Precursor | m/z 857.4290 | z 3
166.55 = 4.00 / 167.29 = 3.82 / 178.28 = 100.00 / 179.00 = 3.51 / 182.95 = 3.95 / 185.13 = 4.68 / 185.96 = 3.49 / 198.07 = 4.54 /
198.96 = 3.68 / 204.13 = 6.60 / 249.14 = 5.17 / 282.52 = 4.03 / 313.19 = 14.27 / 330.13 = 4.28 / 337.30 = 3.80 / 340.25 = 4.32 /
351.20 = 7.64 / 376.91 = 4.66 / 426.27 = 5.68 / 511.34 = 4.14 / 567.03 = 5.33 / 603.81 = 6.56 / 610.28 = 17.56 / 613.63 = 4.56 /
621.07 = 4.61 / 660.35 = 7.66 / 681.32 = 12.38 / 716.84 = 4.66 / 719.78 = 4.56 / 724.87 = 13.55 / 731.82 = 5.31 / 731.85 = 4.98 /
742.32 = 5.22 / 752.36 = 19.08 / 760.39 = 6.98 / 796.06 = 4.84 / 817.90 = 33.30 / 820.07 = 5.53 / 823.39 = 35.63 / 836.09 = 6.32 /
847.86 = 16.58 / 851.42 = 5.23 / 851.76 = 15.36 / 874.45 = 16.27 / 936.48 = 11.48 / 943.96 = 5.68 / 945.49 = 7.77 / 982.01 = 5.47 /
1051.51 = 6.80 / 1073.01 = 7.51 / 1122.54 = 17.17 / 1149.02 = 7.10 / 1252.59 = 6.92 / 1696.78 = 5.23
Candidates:
1. IAQLEEKHEQLEADIAAAGSDFGK (prob. 99%)
Elemental formula: C111H176N30O40
Error: -0.3 ppm
Share of listed intensity explained: 54%
Cleavages seen: 15 of 23
Protein's organism: Bacillus subtilis
Measured neutral mass: 2569.265 Da
Ion assignments:
204.13,y2
351.20,y3
610.28,y6
681.32,y7
752.36,y8
823.39,y9
936.48,y10
1051.51,y11
1122.54,y12
943.96,y18^2+
1073.01,y20^2+
796.06,y22^3+
185.13,b2
313.19,b3
426.27,b4
603.81,b10^2+
660.35,b11^2+
724.87,b12^2+
760.39,b13^2+
817.90,b14^2+
874.45,b15^2+
945.49,b17^2+
851.42,prec-18^3+
851.76,prec-17^3+

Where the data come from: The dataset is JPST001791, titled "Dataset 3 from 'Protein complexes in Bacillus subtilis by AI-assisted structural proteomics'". This one is from Bacillus subtilis subsp. subtilis str. 168. The sample: strain: 168; material: cells, soluble proteome; treatment: in-cell crosslinking with DSSO; extract: crosslinked peptides enriched by cation exchange and size exclusion chromatography. The digesting enzyme was trypsin. The experiment used Orbitrap Fusion Lumos as its mass spectrometer.